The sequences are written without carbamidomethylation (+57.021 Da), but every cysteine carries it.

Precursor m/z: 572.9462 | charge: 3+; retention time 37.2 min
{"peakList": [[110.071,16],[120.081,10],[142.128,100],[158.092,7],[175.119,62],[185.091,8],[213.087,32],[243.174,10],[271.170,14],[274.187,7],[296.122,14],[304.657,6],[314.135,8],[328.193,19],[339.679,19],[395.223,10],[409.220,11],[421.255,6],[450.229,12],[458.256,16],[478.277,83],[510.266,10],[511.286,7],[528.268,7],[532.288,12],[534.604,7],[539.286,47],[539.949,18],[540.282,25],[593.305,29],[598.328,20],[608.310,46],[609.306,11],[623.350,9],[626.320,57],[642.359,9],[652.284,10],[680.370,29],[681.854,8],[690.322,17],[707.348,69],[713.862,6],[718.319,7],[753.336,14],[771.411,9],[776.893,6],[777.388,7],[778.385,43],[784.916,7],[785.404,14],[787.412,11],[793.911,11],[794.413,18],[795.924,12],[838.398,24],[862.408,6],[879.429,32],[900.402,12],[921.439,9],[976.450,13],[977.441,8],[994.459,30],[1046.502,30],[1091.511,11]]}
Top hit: [Dimethyl:2H(4)]-HTGPNSPDTANDGFVR
Probability correct: 90%
Formula: C72H105[2H]4N23O26; Calculated monoisotopic mass: 1715.8165 Da; Precursor error: +0.1 ppm; Bond coverage: 13 of 15; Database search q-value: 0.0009; Neutral mass: 1715.817 Da; Order taken from the database: H1-T2, P4-N5
Peaks accounted for:
* 175.12 = y1
* 274.19 = y2
* 421.26 = y3
* 478.28 = y4
* 593.31 = y5
* 707.35 = y6
* 778.39 = y7
* 879.43 = y8
* 994.46 = y9
* 1091.51 = y10
* 271.17 = b2
* 328.19 = b3
* 539.29 = b5
* 626.32 = b6
* 838.40 = b8
* 158.09 = y1-NH3
* 690.32 = y6-NH3
* 862.41 = y8-NH3
* 976.45 = y9-H2O
* 977.44 = y9-NH3
* 608.31 = b6-H2O
* 304.66 = b6-H2O++
* 921.44 = b9-H2O
* 142.13 = a1
* 243.17 = a2
* 598.33 = a6
* 185.09 = internal-SP
* 213.09 = internal-PD
* 296.12 = internal-PDT-H2O
* 314.14 = internal-PDT
* 110.07 = immonium H
* 120.08 = immonium F

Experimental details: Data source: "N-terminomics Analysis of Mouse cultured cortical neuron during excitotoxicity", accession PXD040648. Species sampled: Mus musculus. The study asks which neuronal proteins are proteolytically processed during glutamate-induced excitotoxicity, using N-terminomics (TAILS) on cultured mouse cortical neurons. Untreated neurons and neurons treated with 100 µM glutamate, with or without 20 µM calpeptin, for 30 or 240 min were differentially dimethyl-labelled and combined 1:1, in three biological replicates. These runs appear to be fractions of a calpeptin plus glutamate, 240 min, replicate 3 mix. Conditions of this sample: strain: C57BL/6; material: primary cortical neurons (embryonic, 7 days in vitro); medium: neurobasal medium with B27; extract: N-terminal peptide enrichment (TAILS); fraction: fraction 2. Proteins were proteolysed with trypsin. Setup: LTQ Orbitrap, HCD.